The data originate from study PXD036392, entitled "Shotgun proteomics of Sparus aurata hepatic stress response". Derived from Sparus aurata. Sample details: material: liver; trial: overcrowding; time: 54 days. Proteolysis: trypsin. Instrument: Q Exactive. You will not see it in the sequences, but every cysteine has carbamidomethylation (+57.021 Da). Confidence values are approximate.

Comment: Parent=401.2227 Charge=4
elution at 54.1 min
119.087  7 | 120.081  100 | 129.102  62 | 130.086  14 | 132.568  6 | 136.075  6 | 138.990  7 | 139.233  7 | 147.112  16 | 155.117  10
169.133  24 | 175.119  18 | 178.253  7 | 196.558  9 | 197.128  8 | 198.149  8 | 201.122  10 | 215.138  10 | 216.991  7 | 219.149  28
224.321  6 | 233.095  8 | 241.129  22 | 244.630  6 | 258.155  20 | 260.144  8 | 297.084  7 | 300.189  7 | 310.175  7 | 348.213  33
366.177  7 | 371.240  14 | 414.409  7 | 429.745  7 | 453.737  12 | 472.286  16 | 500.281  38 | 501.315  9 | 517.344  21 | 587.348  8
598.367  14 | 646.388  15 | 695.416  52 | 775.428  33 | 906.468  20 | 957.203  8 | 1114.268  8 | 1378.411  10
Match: TRLEPVMEELRTK, 99%
Monoisotopic mass: 1600.8607 Da; Backbone bonds with an ion: 8 of 12; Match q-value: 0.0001; Observed mass: 1600.862 Da; Order taken from the database: T1-R2, P5-V6, L10-T12
Assigned peaks: 129.102 -> y1-H2O, 500.281 -> b4, 775.428 -> y6, 241.129 -> b2-NH3, 517.344 -> y4, 906.468 -> y7, 258.155 -> b2, 472.286 -> a4, 147.112 -> y1, 646.388 -> y5, 130.086 -> y1-NH3, 371.240 -> b3, 453.737 -> y7++